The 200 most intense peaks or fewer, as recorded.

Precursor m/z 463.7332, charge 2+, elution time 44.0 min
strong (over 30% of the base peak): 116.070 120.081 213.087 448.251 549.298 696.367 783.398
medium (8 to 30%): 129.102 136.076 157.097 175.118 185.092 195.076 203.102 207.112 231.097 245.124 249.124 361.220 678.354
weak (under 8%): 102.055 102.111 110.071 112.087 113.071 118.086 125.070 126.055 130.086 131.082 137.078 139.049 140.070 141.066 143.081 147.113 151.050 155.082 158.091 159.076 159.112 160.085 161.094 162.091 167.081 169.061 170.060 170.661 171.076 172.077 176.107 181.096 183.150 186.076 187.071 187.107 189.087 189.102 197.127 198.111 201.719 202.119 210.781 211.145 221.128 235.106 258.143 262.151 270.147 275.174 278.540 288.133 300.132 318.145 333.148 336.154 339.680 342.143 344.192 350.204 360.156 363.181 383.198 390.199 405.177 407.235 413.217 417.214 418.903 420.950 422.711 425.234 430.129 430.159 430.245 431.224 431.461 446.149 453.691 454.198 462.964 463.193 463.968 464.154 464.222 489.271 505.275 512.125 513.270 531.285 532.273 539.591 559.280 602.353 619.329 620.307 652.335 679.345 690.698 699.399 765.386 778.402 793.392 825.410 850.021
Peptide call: [Acetyl]-TSFTSVSR (almost certain, 99%)
Molecular formula: C39H63N11O15; Calculated monoisotopic mass: 925.4505 Da; Bond coverage: 7 of 7; From protein: Keratin, type II cytoskeletal 5 (KRT5, P13647); Location: 30-37
Ions assigned: 112.087 (R-NH3 immonium); 116.070 (a1); 120.081 (F immonium); 158.091 (y1-NH3); 159.112 (int(SV-CO)); 171.076 (int(TS-H2O)); 175.118 (y1); 187.107 (int(SV)); 189.087 (int(TS)); 203.102 (a2); 207.112 (int(SF-CO)); 213.087 (b2-H2O); 221.128 (int(FT-CO)); 231.097 (b2); 235.106 (int(SF)); 245.124 (y2-NH3); 249.124 (int(FT)); 262.151 (y2); 318.145 (int(SFT-H2O)); 336.154 (int(SFT)); 339.680 (y6-H2O++); 344.192 (y3-NH3); 360.156 (b3-H2O); 361.220 (y3); 383.198 (y7-H2O++); 430.245 (y4-H2O); 431.224 (y4-NH3); 448.251 (y4); 531.285 (y5-H2O); 532.273 (y5-NH3); 549.298 (y5); 678.354 (y6-H2O); 679.345 (y6-NH3); 696.367 (y6); 765.386 (y7-H2O); 783.398 (y7)

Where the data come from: Sample: Homo sapiens. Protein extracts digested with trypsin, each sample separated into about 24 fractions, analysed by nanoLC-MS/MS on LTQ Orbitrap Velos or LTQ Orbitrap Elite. Peptides were generated by digestion with trypsin. Fragmentation technique: HCD.